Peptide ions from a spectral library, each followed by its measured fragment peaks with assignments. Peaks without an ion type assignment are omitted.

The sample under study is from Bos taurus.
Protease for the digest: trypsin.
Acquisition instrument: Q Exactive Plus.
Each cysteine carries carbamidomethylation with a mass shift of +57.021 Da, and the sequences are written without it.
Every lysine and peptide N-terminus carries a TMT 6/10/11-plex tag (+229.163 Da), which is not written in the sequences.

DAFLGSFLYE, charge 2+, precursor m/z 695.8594
120.081 : 49.4% immonium F
136.075 : 100.0% immonium Y
230.170 : 13.7% tag ion
311.123 : 9.0% y2+
345.194 : 5.7% b1+
416.233 : 6.6% b2+
563.306 : 17.0% b3+
676.388 : 6.1% b4+
733.403 : 8.8% b5+
792.443 : 6.8% a6+
802.422 : 15.0% b6-H2O+
820.438 : 16.6% b6+
939.511 : 4.9% a7+
949.496 : 4.5% b7-H2O+
967.504 : 7.5% b7+
Estimated probability: 99%